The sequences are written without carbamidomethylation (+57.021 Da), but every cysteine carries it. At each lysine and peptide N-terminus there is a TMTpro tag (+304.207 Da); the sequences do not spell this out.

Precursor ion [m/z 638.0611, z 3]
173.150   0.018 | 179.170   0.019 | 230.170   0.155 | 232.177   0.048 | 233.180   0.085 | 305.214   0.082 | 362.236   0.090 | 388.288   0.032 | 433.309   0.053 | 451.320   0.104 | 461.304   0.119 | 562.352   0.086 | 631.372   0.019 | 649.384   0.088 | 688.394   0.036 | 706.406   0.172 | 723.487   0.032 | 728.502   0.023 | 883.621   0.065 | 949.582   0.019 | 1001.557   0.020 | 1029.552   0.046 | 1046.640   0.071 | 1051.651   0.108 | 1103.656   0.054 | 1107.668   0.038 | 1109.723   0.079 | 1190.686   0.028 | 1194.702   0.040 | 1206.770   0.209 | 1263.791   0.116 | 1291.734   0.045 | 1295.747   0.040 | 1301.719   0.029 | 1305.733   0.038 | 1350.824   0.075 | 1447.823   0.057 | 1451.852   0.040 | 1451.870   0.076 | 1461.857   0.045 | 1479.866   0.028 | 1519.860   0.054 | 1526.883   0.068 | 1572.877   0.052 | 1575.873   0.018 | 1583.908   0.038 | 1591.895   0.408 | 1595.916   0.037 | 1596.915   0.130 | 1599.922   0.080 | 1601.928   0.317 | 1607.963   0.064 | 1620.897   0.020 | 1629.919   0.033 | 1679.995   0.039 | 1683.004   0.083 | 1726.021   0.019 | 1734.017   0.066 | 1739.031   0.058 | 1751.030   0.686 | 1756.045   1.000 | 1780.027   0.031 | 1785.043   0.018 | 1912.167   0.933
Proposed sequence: GVTSGPPEKK
Confidence in the match: firm, 99%
Error: +0.2 ppm; Share of listed intensity explained: 37%; Protein's organism: Python bivittatus; Measured neutral mass: 1911.161 Da; Order taken from the database: P7-E8
Fragment matches: [(451.320, "y1+"), (883.621, "y2+"), (1109.723, "y4+"), (1206.770, "y5+"), (1263.791, "y6+"), (1350.824, "y7+"), (1451.870, "y8+"), (362.236, "b1+"), (461.304, "b2+"), (562.352, "b3+"), (649.384, "b4+"), (706.406, "b5+"), (1029.552, "b8+"), (1461.857, "b9+"), (631.372, "b4-H2O+"), (688.394, "b5-H2O+"), (433.309, "a2+"), (1001.557, "a8+"), (1912.167, "precursor+"), (305.214, "intact tag")]

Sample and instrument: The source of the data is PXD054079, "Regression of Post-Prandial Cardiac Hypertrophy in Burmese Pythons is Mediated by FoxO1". Taxonomy: Python bivittatus. Conditions of this sample: material: heart ventricle tissue; mixed: pooled feeding timepoints (TMT multiplex). Digestion: trypsin. These spectra were measured on Q Exactive HF-X. Fragments with a clear isotope pattern were recalculated as singly charged ions.